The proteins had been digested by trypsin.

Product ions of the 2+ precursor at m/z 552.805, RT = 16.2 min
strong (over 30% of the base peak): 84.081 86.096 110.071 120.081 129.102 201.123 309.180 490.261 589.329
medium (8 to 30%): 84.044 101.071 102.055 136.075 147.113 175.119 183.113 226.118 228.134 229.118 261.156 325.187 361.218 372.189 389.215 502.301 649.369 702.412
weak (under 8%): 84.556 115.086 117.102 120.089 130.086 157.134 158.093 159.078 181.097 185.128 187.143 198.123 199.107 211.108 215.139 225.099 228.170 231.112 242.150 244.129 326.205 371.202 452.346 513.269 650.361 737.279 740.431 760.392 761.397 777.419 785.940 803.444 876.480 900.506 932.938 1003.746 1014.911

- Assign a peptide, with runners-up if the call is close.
  EVVQFLQNK [0.99]

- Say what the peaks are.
    147.11 y1
  261.16 y2
  389.22 y3
  502.30 y4
  649.37 y5
  325.19 y5^2
  777.42 y6
  229.12 b2
  129.10 y1-H2O
  130.09 y1-NH3
  244.13 y2-NH3
  371.20 y3-H2O
  372.19 y3-NH3
  760.39 y6-NH3
  211.11 b2-H2O
  102.06 a1
  201.12 a2
  228.13 int. VQ
  242.15 int. LQ
  84.04 immonium E-H2O
  84.08 immonium K-NH3
  86.10 immonium L/I
  101.07 immonium Q
  120.08 immonium F